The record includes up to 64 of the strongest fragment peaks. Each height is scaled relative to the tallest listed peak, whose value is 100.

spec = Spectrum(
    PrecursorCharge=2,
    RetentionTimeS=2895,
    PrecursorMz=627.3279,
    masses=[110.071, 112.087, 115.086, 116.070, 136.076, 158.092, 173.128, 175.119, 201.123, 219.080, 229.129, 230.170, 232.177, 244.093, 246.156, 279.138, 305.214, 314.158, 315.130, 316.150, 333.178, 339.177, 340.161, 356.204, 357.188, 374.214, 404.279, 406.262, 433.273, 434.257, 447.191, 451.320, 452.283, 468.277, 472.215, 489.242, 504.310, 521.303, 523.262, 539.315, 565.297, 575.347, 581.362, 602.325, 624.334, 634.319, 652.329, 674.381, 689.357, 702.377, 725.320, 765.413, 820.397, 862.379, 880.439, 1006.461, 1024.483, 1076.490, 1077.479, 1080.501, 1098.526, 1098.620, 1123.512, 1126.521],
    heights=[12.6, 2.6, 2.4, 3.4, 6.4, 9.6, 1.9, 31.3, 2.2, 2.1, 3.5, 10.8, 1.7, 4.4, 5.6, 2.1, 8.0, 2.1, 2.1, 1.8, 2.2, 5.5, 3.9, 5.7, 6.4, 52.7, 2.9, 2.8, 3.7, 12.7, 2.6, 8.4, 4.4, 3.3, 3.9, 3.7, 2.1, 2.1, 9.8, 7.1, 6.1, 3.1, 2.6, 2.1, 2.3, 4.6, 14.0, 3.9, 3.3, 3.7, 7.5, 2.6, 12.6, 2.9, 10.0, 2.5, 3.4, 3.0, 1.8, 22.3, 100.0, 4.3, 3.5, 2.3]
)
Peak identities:
175.12 → y1 +R
246.16 → y2 +A
374.21 → y3 +Q
489.24 → y4 +D
602.33 → y5 +I
689.36 → y6 +S
820.40 → y7 +M
434.26 → b1 +(tmtpro)-E
565.30 → b2 +M
652.33 → b3 +S
765.41 → b4 +I
880.44 → b5 +D
158.09 → y1-NH3
229.13 → y2-NH3
356.20 → y3-H2O
357.19 → y3-NH3
472.22 → y4-NH3
634.32 → b3-H2O
406.26 → a1
624.33 → a3
315.13 → DQA internal
316.15 → SID internal
447.19 → MSID internal
112.09 → R-NH3 immonium
305.21 → whole tag
Top candidate: (tmtpro)-EMSIDQAR
Confidence: 99%
Molecular formula: C45[13C]7H89N13[15N]2O18S | Bond coverage: 7 of 7 | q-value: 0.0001 | Protein match: Solute carrier family 12 member 2 (Slc12a2, P55012) | Position in protein: 827-834 | Precursor neutral mass: 1252.641 Da | Stretches of unproven order: none

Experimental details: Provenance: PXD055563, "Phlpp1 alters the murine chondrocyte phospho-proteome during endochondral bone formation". Sampled organism(s): Mus musculus. Experimental condition: material: chondrocytes; extract: total protein (unenriched); fraction: 04. The proteins underwent trypsin digestion. Spectra were acquired on Orbitrap Fusion Lumos.